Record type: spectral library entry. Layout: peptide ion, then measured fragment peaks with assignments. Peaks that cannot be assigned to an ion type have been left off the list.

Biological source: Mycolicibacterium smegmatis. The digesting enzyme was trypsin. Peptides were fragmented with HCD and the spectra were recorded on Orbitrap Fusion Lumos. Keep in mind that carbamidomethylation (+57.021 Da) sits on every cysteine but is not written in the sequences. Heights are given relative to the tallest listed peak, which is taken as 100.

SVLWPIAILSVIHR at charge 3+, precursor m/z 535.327
{159.0911, 15} <immonium W>
{159.1119, 98} <a2>
{183.1483, 38} <int PI-CO>
{187.1065, 47} <b2>
{211.1431, 15} <int PI>
{272.1742, 25} <int LW-CO>
{282.1797, 41} <b3-H2O>
{300.1695, 24} <int LW>
{300.1907, 13} <b3>
{395.2632, 17} <int PIAI>
{425.2593, 14} <y3>
{454.7851, 17} <y8 2+>
{486.2698, 12} <b4>
{559.8529, 100} <y10 2+>
{611.3595, 59} <y5>
{652.8932, 15} <y11 2+>
{724.4413, 51} <y6>
{837.5279, 20} <y7>
{908.5620, 58} <y8>
{1021.6434, 11} <y9>
{1118.6960, 30} <y10>
Chance of being right: 99%

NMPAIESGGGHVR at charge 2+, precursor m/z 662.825
{141.1017, 7} <int PA-CO>
{169.0962, 33} <int PA>
{218.0944, 29} <a2>
{246.0898, 8} <b2>
{282.1800, 18} <int PAI>
{343.1405, 6} <b3>
{414.1790, 7} <b4>
{456.2340, 6} <y9 2+>
{531.2742, 8} <y11-H2O 2+>
{540.2811, 100} <y11 2+>
{582.3085, 16} <y6>
{669.3400, 33} <y7>
{798.3800, 55} <y8>
{911.4639, 30} <y9>
{982.5001, 13} <y10>
{1079.5546, 43} <y11>
Chance of being right: 99%

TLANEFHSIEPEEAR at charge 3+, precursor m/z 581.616
{185.1268, 9} <int LA>
{187.1430, 100} <a2>
{215.1379, 36} <b2>
{246.1550, 16} <y2>
{315.1292, 9} <int ANE>
{601.2916, 32} <y5>
{729.3326, 17} <y12 2+>
{730.3323, 23} <y6>
{764.8519, 54} <y13 2+>
{765.3523, 57} <y13 2+ 13C>
{843.4205, 13} <y7>
{930.4482, 28} <y8>
{1067.5079, 11} <y9>
Chance of being right: 99%

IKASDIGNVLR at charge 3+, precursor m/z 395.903
{175.1181, 87} <y1>
{242.1857, 20} <b2>
{288.2021, 87} <y2>
{484.2860, 40} <y4-NH3>
{501.3127, 64} <y4>
{515.2816, 71} <b5>
{541.3077, 43} <y5-NH3>
{558.3336, 100} <y5>
Chance of being right: 99%